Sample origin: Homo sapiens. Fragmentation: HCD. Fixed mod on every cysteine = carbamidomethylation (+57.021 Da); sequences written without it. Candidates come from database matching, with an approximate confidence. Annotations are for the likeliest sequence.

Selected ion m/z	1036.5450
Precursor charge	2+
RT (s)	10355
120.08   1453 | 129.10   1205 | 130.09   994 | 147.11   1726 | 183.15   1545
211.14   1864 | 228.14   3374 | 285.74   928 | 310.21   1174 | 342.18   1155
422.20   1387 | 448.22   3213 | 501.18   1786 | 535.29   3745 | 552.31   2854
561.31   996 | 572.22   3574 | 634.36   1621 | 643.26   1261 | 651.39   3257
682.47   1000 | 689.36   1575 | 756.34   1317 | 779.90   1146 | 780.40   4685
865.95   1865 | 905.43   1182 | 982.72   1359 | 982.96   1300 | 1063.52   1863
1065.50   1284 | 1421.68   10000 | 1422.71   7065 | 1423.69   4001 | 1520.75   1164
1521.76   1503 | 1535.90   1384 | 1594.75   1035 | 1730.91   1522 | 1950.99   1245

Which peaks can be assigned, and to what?
y1-H2O at 129.10, y1-NH3 at 130.09, y1 at 147.11, int. PL-CO at 183.15, int. PL at 211.14, b3 at 228.14, int. PLV at 310.21, b4 at 342.18, b5-NH3 at 422.20, y3 at 448.22, b6-NH3 at 535.29, b6 at 552.31, y4 at 561.31, b7-NH3 at 634.36, b7 at 651.39, y5 at 689.36, y16²⁺ at 865.95, y7 at 905.43, y9 at 1063.52, y13 at 1421.68, y14 at 1520.75, y14 isotope at 1521.76, y16 at 1730.91

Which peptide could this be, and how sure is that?
AGVNPLVGSTLGTSEQIWDK
ID confidence: 0.99
Not ruled out: none close